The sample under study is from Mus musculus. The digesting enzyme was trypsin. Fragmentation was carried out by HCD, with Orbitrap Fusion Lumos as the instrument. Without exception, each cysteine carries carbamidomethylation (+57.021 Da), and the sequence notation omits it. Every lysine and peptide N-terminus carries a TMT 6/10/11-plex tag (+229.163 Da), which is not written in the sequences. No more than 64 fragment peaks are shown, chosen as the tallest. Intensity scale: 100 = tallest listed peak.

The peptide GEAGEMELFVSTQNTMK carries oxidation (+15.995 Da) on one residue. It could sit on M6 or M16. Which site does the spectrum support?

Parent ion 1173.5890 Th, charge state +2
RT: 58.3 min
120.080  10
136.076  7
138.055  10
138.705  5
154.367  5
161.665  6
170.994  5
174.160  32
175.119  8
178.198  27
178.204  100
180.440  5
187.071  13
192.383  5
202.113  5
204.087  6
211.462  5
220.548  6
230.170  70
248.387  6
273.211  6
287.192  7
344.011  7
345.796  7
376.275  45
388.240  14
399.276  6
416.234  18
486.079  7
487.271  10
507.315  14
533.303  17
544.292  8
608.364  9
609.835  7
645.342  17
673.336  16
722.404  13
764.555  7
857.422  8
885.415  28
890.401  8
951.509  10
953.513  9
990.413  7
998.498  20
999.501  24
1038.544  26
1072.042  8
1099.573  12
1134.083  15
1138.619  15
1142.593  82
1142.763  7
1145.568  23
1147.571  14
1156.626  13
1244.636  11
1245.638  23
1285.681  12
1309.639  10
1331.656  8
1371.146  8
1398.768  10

A modification at M6 accounts for y2 at 507.315, y4 at 722.404 and y7 at 1038.544, whereas one at M16 does not. The modification is placed on M6, which gives GEAGEM[Oxidation]ELFVSTQNTMK.

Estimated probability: 0.99
Assignments: {"120.080": "immonium F", "230.170": "whole tag", "287.192": "b1", "376.275": "y1", "388.240": "a2", "416.234": "b2", "487.271": "b3", "507.315": "y2", "544.292": "b4", "608.364": "y3", "645.342": "a5", "673.336": "b5", "722.404": "y4", "885.415": "b7-CH4SO", "951.509": "y6", "998.498": "b8-CH4SO", "999.501": "b8-CH4SO+i", "1038.544": "y7", "1145.568": "b9-CH4SO", "1244.636": "b10-CH4SO"}